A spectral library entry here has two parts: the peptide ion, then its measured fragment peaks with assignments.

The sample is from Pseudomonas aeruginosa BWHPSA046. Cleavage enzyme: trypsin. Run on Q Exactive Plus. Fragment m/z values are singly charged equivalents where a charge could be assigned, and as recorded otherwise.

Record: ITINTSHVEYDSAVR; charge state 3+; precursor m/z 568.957
120.0806	28	?
127.0864	23	?
129.1022	47	?
133.0602	11	?
136.0757	98	immonium Y
142.1223	20	?
143.1172	16	internal AV-CO
147.1127	13	?
157.1335	18	?
158.0924	10	y1-NH3
159.0766	7	internal SA
159.0903	10	?
171.1119	10	internal AV
173.1283	18	?
175.1192	51	y1
185.1649	8	?
186.0873	18	?
187.1437	75	a2
190.0525	44	?
197.1285	13	b2-H2O
201.1244	17	?
215.1388	42	b2
216.0986	8	internal NT
228.1359	10	internal IN
230.1502	7	?
246.1556	7	?
249.1604	8	?
305.0793	10	?
320.1617	10	?
432.2575	21	y4
486.2904	13	?
510.2766	8	?
534.2872	15	?
546.2980	30	?
547.2889	36	y5
550.2806	12	?
560.2786	30	?
581.7769	11	y10++
606.2858	10	?
633.3595	13	?
654.3156	8	?
657.3662	13	?
680.3229	8	y12-H2O++
681.8025	8	?
690.3336	12	?
705.3521	25	?
710.3550	19	y6
717.3976	7	?
737.3571	9	y13-NH3++
787.8771	18	y14-NH3++
818.4465	12	?
839.3854	84	y7
841.4153	8	?
938.4554	72	y8
948.5044	24	?
949.4885	8	?
1075.5168	89	y9
1162.5535	17	y10
1263.6003	31	y11
1349.9805	8	?
1360.6140	34	b12
1377.6405	84	y12
1490.7184	100	y13
1591.7668	94	y14
ID confidence: secure